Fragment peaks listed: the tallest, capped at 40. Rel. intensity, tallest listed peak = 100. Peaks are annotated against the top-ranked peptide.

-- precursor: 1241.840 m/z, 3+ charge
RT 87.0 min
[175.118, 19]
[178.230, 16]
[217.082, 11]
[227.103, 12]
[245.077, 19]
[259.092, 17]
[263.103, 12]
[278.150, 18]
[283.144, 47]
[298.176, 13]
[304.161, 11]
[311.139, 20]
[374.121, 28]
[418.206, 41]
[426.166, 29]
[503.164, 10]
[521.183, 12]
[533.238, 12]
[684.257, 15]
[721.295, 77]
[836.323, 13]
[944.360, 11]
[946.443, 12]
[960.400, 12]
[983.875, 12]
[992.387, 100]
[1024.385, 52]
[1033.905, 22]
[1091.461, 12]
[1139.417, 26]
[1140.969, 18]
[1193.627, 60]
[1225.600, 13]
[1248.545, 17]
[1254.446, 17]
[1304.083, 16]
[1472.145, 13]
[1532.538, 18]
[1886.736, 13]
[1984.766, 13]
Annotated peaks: 992.387 y17^2+, 721.295 y6, 1024.385 y9, 283.144 a2, 418.206 y3, 426.166 b3, 374.121 DEE internal, 1139.417 y10, 1033.905 y18-H3PO4^2+, 311.139 b2, 245.077 DE internal, 175.118 y1, 1140.969 y20-H3PO4^2+, 1532.538 y13, 259.092 EE internal, 1254.446 y11, 684.257 b5, 1886.736 y16, 836.323 y7, 983.875 y17-NH3^2+, 533.238 y4, 263.103 FD internal, 227.103 PE internal, 304.161 y2, 217.082 DE-CO internal
Leading candidate: YFDEEFTAQTITIT[Phospho]PPEKYDDDGMDGMDNER
Match confidence: probable, 95%
Elemental formula: C156H228N37O63PS2
Theoretical neutral mass: 3722.4954 Da
Cleavages seen: 15 of 30
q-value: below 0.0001
Protein match: RAC-gamma serine/threonine-protein kinase (Akt3, Q9WUA6)
Protein positions: 434-464
Species: Mus musculus

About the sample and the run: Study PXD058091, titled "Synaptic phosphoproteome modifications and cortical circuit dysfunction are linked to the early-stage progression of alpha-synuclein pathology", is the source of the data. The sample was taken from Mus musculus. Experimental condition: strain: C57; material: sensorimotor cortex homogenate; treatment: monomeric alpha-synuclein (control); time: 3 months post-injection; extract: phosphopeptide enrichment (PolyMAC). The digestion used trypsin. Fragmentation by HCD; spectra measured on Orbitrap Fusion Lumos.